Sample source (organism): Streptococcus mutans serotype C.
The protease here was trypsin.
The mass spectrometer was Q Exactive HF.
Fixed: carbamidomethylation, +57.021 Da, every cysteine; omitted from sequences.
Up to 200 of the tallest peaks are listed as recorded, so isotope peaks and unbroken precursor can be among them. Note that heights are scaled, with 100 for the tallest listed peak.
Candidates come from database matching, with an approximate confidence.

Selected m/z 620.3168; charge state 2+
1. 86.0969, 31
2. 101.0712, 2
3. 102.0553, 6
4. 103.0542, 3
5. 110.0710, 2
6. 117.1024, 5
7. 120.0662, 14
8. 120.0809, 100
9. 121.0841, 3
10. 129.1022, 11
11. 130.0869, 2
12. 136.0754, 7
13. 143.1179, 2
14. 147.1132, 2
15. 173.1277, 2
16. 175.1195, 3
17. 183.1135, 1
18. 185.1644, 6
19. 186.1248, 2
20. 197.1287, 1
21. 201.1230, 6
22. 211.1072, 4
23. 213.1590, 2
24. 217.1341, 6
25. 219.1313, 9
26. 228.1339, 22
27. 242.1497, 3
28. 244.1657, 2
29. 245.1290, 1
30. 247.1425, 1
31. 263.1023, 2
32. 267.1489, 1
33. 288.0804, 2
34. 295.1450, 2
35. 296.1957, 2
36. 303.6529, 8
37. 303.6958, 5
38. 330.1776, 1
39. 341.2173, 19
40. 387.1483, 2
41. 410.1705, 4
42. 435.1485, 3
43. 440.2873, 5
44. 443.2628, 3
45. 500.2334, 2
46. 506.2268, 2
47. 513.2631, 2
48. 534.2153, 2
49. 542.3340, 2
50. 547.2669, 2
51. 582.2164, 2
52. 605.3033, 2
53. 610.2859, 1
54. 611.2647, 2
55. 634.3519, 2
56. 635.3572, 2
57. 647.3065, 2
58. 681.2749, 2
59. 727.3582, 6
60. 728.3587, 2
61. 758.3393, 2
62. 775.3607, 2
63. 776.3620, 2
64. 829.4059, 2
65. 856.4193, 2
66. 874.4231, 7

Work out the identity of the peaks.
y1 = 120.0662 | y2 = 219.1313 | y4 = 513.2631 | b2 = 228.1339 | b3 = 341.2173 | b4 = 440.2873 | b7 = 727.3582 | b8 = 874.4231 | y1-H2O = 102.0553 | y2-H2O = 201.1230 | y5-H2O = 610.2859 | b2-NH3 = 211.1072 | b8-H2O = 856.4193 | internal LV-CO = 185.1644 | internal LV = 213.1590 | internal QL = 242.1497 | internal FV = 247.1425 | internal DF = 263.1023 | internal FF-CO = 267.1489 | internal GDD = 288.0804 | internal FF = 295.1450 | internal VGDD = 387.1483 | internal DFF = 410.1705 | internal GDDF = 435.1485 | immonium L/I = 86.0969 | immonium Q = 101.0712 | immonium F = 120.0809 | immonium F M+1 = 121.0841 | b7 M+1 = 728.3587

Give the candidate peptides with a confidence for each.
1. VQLVGDDFFVT, secure

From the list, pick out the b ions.
b2, b3, b4, b7 and b8.

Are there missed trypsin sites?
No missed sites.

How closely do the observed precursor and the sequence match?
Computed m/z 620.3164, giving +0.6 ppm error.